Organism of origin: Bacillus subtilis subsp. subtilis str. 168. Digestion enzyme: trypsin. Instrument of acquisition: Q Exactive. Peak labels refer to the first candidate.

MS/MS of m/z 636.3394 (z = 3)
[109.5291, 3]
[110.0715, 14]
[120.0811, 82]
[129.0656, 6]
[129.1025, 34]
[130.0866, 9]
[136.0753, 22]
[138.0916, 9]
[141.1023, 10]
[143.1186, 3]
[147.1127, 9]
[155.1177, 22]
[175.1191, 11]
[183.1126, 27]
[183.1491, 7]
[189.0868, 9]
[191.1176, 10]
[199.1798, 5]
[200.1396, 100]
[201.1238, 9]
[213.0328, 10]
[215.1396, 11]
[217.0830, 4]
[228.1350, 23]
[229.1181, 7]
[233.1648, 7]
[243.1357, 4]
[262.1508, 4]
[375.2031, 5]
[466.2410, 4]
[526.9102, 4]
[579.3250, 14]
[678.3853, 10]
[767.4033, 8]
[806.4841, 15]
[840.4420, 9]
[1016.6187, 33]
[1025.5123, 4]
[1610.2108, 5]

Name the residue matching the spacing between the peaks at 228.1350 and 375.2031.
Gap: 147.0681 | Match: phenylalanine (F) | Residue mass: 147.0684

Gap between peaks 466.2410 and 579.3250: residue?
Peak-to-peak difference 113.0840; matches leucine or isoleucine (L/I), residue mass 113.0841.

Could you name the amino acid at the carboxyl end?
R, that is, arginine.

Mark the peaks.
175.1191 y1 +R, 466.2410 y3 +QY, 579.3250 y4 +I, 806.4841 y6 +KV, 1016.6187 y8 +PI, 840.4420 y14²⁺, 228.1350 b2 +NL, 375.2031 b3 +F, 200.1396 a2, 189.0868 int TD-CO, 217.0830 int TD, 120.0811 immonium F, 136.0753 immonium Y

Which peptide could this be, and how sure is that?
NLFGNETDPIKVIQYR
Probability: 99%

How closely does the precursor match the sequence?
The theoretical m/z is 636.3389, which gives an error of +0.8 ppm.

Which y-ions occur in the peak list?
y1, y3, y4, y6, y8 and y14.